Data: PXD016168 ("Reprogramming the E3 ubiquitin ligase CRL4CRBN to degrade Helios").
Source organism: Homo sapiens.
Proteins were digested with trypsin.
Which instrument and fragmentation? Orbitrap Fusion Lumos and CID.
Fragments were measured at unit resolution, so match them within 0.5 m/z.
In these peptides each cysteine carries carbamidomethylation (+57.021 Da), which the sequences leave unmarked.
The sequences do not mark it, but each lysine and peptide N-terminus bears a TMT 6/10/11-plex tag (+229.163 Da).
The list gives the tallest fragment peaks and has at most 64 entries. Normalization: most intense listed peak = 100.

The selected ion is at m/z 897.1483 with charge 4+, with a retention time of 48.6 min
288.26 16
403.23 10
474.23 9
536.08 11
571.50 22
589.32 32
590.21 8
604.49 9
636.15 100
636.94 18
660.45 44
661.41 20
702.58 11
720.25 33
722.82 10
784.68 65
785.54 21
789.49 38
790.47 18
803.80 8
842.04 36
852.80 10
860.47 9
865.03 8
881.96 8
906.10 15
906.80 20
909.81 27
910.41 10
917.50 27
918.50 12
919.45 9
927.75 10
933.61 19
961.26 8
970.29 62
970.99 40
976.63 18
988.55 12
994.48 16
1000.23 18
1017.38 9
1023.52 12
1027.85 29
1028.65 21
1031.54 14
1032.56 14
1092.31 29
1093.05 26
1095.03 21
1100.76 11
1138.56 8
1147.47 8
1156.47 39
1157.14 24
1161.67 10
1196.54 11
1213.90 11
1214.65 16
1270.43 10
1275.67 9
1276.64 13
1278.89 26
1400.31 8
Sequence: TAM(+15.99)STPHVAEPAENEQDEQDENGAEAS(+27.99)ADLR - 0.90
Modified residues: oxidation on M3 and formylation on S27 | Molecular formula: C141[13C]4H226N41[15N]O62S | Bonds covered: 18 of 30 | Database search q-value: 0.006 | Protein's organism: Homo sapiens | Order not shown by the fragments: T1-V8, E10-A12, N14-E15, D20-E21, L30-R31
Matched peaks: 288.26 = y2, 403.23 = y3, 474.23 = y4, 589.32 = y5, 660.45 = y6, 789.49 = y7, 860.47 = y8, 917.50 = y9, 1031.54 = y10, 1275.67 = y12, 702.58 = y13^2, 536.08 = b8^2, 571.50 = b9^2, 720.25 = b12^2, 784.68 = b13^2, 906.10 = b15^2, 970.29 = b16^2, 1027.85 = b17^2, 1092.31 = b18^2, 1156.47 = b19^2, 961.26 = b16-H2O^2, 636.15 = b10^2 or b4, 590.21 = y5 13C, 661.41 = y6 13C, 790.47 = y7 13C, 918.50 = y9 13C